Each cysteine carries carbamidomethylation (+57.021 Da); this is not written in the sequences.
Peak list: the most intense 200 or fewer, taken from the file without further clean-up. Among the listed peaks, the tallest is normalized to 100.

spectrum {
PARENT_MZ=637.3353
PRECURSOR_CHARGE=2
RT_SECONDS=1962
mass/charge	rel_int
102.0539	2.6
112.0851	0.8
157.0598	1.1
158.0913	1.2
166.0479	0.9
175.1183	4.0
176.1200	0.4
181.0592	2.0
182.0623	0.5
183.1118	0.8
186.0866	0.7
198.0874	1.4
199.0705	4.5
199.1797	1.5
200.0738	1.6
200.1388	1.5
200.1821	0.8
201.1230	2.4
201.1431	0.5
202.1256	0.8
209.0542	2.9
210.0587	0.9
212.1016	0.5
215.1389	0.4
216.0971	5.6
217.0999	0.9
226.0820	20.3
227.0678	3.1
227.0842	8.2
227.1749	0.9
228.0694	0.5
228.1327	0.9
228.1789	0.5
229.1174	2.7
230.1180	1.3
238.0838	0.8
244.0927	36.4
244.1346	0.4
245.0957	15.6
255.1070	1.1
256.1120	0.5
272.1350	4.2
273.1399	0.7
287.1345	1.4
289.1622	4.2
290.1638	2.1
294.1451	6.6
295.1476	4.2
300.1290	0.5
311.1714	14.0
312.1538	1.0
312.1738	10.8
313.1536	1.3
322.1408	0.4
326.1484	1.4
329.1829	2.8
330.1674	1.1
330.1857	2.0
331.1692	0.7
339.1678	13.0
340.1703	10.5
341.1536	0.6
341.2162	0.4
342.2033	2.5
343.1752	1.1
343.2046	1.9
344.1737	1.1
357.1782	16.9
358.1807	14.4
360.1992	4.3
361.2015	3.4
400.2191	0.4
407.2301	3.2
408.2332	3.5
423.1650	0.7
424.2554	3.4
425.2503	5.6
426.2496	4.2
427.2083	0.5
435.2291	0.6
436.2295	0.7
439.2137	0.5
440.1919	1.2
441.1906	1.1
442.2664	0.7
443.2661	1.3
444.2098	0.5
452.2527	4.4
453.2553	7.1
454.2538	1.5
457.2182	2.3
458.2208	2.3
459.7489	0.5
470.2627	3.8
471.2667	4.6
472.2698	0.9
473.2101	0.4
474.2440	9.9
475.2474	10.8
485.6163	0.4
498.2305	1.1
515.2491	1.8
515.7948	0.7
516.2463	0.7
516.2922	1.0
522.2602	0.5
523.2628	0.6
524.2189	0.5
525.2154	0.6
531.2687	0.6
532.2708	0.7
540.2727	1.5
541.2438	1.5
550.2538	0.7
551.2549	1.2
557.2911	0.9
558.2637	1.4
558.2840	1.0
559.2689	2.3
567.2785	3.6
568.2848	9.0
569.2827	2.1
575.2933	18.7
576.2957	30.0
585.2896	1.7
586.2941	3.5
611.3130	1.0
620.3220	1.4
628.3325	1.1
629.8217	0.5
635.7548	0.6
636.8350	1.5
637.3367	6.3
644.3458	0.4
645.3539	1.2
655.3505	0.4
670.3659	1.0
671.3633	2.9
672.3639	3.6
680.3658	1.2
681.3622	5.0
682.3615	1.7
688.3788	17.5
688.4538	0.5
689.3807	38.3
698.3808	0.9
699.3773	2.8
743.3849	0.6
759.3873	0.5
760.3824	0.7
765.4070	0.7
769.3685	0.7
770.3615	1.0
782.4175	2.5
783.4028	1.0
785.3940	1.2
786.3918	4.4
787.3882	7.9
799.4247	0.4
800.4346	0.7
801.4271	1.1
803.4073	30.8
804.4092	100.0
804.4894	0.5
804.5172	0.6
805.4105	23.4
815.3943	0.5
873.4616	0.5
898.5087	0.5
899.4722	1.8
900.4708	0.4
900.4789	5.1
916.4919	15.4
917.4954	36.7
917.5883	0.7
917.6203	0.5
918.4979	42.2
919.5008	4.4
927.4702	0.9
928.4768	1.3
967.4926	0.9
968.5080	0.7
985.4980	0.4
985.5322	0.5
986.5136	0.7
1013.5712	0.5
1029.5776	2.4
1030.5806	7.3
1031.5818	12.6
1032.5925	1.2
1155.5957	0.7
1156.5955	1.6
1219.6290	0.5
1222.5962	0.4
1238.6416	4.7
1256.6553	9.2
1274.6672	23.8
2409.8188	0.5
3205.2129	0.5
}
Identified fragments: y1+ at 175.1183, y2+ at 289.1622, y3+ at 360.1992, y4+ at 474.2440, y5+ at 575.2933, y6+ at 688.3788, y7+ at 803.4073, y8+ at 916.4919, y9+ at 1029.5776, b2+ at 244.0927, b3+ at 357.1782, b4+ at 470.2627, b5+ at 585.2896, b6+ at 698.3808, b7+ at 799.4247, y1-NH3+ at 158.0913, y2-NH3+ at 272.1350, y3-NH3+ at 343.1752, y4-NH3+ at 457.2182, y5-H2O+ at 557.2911, y5-NH3+ at 558.2637, y6-H2O+ at 670.3659, y7-H2O+ at 785.3940, y7-NH3+ at 786.3918, y8-NH3+ at 899.4722, b2-H2O+ at 226.0820, b2-NH3+ at 227.0678, b3-H2O+ at 339.1678, b4-H2O+ at 452.2527, b5-H2O+ at 567.2785, b6-H2O+ at 680.3658, b9-NH3+ at 967.4926, a1+ at 102.0539, a2+ at 216.0971, a3+ at 329.1829, a4+ at 442.2664, precursor++ at 636.8350, internal TNA at 287.1345, internal NAN at 300.1290, internal DLT-H2O at 312.1538, internal DLT at 330.1674, internal IID at 342.2033, internal LTNA at 400.2191, internal DLTN at 444.2098, y1+ iso1 at 176.1200, a2+ iso1 at 217.0999, b2-NH3+ iso1 at 228.0694, y2-NH3+ iso1 at 273.1399, y5-NH3+ iso1 at 559.2689, b5-H2O+ iso1 at 568.2848, b5-H2O+ iso2 at 569.2827, y5+ iso1 at 576.2957, b5+ iso1 at 586.2941, precursor++ iso1 at 637.3367, y6-H2O+ iso1 at 671.3633, y6+ iso1 at 689.3807, y7-NH3+ iso1 at 787.3882, b7+ iso1 at 800.4346, y7+ iso1 at 804.4092, y7+ iso2 at 805.4105, y8-NH3+ iso1 at 900.4708, y8-NH3+ iso1 at 900.4789, y8+ iso1 at 917.4954, y8+ iso2 at 918.4979, y8+ iso3 at 919.5008, y9+ iso1 at 1030.5806
Rank 1: ENIIDLTNANR at M+1 [strong, 90%]; else LLDQDLNRMR [very weak, 5%]
More than one peptide fits the precursor and some of the fragments.
PTMs: none | Molecular formula: C52H89N17O20 | Calculated mass: 1271.6470 Da | Observed mass: 1272.656 Da (M+1 peak) | Order not shown by the fragments: E1-N2

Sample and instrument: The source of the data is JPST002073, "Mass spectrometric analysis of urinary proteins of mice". The biological source of the sample is Mus musculus. Mouse urinary proteins analysed by semiquantitative LC-MS/MS on a TripleTOF 5600. Conditions of this sample: material: urine. Cleavage enzyme: trypsin. MS/MS acquired on TripleTOF 5600.